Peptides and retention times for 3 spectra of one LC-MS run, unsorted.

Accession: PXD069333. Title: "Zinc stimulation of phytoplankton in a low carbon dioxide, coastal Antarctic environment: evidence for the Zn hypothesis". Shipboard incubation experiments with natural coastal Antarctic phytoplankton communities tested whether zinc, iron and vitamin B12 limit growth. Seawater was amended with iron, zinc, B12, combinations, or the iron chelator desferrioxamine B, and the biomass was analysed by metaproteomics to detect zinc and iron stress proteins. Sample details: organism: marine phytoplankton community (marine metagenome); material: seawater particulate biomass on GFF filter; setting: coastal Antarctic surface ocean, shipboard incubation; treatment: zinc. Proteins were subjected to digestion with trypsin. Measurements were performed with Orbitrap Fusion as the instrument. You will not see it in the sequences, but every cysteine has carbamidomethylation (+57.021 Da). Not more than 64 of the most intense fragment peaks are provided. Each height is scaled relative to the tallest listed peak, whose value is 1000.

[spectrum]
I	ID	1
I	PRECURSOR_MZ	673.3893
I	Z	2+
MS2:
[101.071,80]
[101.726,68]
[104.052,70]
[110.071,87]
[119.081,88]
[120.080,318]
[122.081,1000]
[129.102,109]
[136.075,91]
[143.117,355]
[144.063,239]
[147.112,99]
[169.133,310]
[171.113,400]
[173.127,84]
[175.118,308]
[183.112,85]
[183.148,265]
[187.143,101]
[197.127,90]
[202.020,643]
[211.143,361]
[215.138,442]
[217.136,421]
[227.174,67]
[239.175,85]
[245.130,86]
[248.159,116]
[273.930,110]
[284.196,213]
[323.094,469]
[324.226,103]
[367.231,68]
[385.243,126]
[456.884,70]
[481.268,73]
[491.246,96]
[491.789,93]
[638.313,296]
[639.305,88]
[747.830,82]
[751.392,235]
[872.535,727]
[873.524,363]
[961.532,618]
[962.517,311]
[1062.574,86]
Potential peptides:
1. GLLTPIIFGADTK (99%)
Annotated peaks:
mz,ion
961.53,y9
171.11,b2
143.12,a2
120.08,imm(F)
638.31,y6
751.39,y7
284.20,b3
385.24,b4
248.16,y2
129.10,y1-H2O
324.23,internal-PII
147.11,y1
491.25,y5
1062.57,y10
481.27,y9²⁺
367.23,b4-H2O
Retention time: 170.9 min

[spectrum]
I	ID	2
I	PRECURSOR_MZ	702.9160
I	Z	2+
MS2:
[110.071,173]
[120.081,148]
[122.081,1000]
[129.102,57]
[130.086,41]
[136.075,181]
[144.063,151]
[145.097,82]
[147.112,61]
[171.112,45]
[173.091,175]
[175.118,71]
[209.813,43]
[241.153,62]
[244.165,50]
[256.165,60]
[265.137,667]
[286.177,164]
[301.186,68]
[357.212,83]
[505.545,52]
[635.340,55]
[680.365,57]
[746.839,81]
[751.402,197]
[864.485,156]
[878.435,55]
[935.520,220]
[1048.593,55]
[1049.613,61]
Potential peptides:
1. TALALALAHELGPK (99%)
Annotated peaks:
mz,ion
935.52,y9
751.40,y7
173.09,b2
110.07,imm(H)
286.18,b3
864.49,y8
357.21,b4
145.10,a2
301.19,y3
147.11,y1
256.17,internal-ALA
129.10,y1-H2O
680.37,y6
244.17,y2
130.09,y1-NH3
Retention time: 144.6 min

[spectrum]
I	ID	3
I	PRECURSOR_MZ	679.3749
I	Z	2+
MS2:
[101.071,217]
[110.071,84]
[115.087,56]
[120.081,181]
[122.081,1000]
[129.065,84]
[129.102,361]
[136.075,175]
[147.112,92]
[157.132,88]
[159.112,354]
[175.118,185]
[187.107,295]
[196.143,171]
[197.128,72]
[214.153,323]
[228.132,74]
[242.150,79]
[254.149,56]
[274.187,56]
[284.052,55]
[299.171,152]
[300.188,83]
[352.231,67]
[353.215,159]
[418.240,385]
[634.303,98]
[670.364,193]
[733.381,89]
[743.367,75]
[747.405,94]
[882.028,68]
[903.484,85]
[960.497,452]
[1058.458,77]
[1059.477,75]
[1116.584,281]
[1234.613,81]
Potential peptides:
1. QLGVGGLVTDGSVR (99%)
Annotated peaks:
mz,ion
960.50,y10
418.24,y4
214.15,a2
1116.58,y12
101.07,a1
670.36,p-H2O²⁺
175.12,y1
299.17,b3
634.30,y6
733.38,y7
903.48,y9
242.15,b2
228.13,internal-GGL
274.19,y2
Retention time: 104.0 min